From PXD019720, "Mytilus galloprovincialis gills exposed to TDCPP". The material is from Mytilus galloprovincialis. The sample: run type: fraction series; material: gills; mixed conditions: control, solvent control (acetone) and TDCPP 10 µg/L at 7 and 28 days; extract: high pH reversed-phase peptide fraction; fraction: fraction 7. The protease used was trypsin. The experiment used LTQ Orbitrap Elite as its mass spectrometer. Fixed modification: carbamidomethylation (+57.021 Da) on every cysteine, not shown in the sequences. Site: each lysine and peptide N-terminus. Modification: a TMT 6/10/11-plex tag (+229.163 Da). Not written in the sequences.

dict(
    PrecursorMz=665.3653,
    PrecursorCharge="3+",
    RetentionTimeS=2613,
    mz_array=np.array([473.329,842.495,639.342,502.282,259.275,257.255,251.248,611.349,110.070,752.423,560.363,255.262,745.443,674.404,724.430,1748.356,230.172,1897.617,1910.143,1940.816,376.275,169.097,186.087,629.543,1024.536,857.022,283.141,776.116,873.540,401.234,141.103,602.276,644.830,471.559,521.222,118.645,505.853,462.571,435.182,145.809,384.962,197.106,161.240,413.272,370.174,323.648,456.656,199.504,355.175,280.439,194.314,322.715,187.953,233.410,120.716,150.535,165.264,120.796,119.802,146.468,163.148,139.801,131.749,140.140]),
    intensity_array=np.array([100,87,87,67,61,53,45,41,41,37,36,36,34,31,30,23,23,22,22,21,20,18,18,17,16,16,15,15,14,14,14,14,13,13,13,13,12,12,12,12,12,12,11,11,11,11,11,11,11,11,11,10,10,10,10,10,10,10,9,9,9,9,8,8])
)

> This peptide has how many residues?
Length: 15 residues.

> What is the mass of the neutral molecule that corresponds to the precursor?
Multiplying (m/z − 1.00728) by 3 gives a neutral mass of 1993.074 Da.

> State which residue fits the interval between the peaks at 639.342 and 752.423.
The two peaks differ by 113.081; this matches leucine or isoleucine (L/I), residue mass 113.084.

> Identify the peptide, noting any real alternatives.
GNTHLSQGQPANSPK (confidence 99%)

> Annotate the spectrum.
376.275: y1+, 473.329: y2+, 560.363: y3+, 674.404: y4+, 745.443: y5+, 842.495: y6+, 401.234: b2+, 502.282: b3+, 639.342: b4+, 752.423: b5+, 1024.536: b8+, 611.349: a4+, 724.430: a5+, 283.141: GQP internal, 370.174: PANS internal, 110.070: imm(H), 230.172: tag ion

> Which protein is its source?
Neurofibromin 1 (MGAL_10B084961, A0A8B6CAP8), residues 2418 to 2432.

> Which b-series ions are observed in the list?
b2, b3, b4, b5 and b8.

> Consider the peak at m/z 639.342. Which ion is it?
m/z: 639.342 | Ion: b4+ | Description: the first 4 residues (GNTH), charge 1+

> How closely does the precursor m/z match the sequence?
By calculation the m/z is 665.3655, which means an error of -0.3 ppm.